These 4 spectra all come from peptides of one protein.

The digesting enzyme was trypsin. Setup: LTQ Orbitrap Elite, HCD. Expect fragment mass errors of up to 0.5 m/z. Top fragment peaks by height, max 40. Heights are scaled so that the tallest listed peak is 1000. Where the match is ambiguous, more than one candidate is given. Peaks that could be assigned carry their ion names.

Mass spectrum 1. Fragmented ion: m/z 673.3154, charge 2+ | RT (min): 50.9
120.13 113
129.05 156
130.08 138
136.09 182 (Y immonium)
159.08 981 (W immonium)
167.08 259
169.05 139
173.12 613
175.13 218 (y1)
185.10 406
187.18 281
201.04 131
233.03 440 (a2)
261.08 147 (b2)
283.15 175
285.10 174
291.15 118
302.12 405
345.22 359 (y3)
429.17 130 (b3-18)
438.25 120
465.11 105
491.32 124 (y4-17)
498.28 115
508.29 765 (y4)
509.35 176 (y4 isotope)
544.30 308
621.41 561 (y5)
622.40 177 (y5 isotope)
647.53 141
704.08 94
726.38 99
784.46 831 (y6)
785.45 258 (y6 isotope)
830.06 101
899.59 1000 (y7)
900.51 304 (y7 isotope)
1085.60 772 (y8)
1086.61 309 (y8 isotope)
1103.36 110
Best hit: EMWDYIYGLR
Confidence: 0.99

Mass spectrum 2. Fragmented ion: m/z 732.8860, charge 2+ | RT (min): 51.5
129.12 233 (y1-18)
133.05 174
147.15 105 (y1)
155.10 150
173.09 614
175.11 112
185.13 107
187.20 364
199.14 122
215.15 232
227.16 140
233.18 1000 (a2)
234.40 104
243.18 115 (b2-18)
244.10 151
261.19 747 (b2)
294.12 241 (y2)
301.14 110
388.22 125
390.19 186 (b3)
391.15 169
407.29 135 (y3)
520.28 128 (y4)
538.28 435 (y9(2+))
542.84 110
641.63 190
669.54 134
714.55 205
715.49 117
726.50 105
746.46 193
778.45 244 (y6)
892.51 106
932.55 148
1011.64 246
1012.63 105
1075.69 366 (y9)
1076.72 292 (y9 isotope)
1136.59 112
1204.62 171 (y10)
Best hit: FLEPSIEELLM(ox)K
Confidence: 0.99

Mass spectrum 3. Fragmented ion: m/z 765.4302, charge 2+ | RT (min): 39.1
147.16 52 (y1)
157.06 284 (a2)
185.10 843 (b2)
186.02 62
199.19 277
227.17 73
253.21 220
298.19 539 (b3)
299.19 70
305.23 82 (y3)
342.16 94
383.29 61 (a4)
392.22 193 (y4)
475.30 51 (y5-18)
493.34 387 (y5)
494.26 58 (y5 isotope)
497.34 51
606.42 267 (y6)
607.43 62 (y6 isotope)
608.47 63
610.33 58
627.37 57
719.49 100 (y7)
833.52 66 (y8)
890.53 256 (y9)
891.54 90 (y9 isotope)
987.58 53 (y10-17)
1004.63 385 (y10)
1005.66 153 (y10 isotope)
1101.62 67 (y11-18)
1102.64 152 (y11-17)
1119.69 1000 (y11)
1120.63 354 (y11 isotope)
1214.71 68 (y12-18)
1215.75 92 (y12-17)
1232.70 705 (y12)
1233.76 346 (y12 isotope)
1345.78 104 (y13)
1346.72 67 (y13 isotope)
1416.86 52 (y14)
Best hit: IAIIDNGNLLTSGTK
Confidence: 0.99

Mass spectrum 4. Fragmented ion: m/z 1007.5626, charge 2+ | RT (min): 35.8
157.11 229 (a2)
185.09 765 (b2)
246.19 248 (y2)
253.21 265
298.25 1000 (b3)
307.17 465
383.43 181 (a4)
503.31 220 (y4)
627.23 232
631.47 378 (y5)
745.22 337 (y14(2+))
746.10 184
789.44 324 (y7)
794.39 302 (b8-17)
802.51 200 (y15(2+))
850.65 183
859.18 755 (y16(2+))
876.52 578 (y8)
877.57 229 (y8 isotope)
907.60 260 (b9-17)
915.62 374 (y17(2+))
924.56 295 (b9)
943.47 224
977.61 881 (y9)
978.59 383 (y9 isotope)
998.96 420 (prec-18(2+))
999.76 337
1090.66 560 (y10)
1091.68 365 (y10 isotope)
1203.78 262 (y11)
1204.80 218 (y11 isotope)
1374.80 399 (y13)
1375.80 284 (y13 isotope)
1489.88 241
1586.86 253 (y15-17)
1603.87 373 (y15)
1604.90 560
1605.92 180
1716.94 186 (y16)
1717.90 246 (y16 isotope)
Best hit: IAIIDNGNLLTSGTKEQVK
Confidence: 0.99

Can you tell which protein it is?
ABC transporter related (Ccel_0966, B8I968, Ruminiclostridium cellulolyticum).

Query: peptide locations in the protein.
EMWDYIYGLR (167-176), IAIIDNGNLLTSGTK (199-213), IAIIDNGNLLTSGTKEQVK (199-217), FLEPSIEELLMK (292-303).

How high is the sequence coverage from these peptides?
13% of the sequence (41 out of 310 residues).